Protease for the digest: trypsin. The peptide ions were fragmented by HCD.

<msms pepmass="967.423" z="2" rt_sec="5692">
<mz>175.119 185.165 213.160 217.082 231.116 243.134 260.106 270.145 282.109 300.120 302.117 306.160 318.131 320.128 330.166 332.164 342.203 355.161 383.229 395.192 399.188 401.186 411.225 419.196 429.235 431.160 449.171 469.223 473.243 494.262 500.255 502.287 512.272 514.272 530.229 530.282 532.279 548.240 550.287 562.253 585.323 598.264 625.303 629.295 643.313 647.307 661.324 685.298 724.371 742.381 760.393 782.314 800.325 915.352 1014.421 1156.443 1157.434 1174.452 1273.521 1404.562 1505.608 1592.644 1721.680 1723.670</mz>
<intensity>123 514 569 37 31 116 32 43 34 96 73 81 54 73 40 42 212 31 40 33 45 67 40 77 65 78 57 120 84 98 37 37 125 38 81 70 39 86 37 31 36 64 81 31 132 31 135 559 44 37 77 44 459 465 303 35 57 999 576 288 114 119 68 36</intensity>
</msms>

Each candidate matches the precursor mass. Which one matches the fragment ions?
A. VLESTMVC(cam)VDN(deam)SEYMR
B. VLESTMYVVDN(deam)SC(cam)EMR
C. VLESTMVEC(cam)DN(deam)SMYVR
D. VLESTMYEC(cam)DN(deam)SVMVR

VLESTMVC(cam)VDN(deam)SEYMR (A).

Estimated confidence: 99%
Peaks accounted for: 175.119 [y1], 185.165 [a2], 213.160 [b2], 217.082 [int. ES], 231.116 [int. MV], 243.134 [int. LE], 260.106 [int. VC(cam)], 300.120 [int. EST-H2O], 302.117 [int. STM-H2O], 306.160 [y2], 318.131 [int. EST], 320.128 [int. STM], 330.166 [int. LES], 332.164 [int. TMV], 342.203 [b3], 411.225 [b4-H2O], 419.196 [int. STMV], 429.235 [b4], 449.171 [int. ESTM], 469.223 [y3], 502.287 [a5], 512.272 [b5-H2O], 530.282 [b5], 598.264 [y4], 643.313 [b6-H2O], 661.324 [b6], 685.298 [y5], 742.381 [b7-H2O], 760.393 [b7], 782.314 [y6-H2O], 800.325 [y6], 915.352 [y7], 1014.421 [y8], 1156.443 [y9-H2O], 1157.434 [y9-NH3], 1174.452 [y9], 1273.521 [y10], 1404.562 [y11], 1505.608 [y12], 1592.644 [y13], 1721.680 [y14]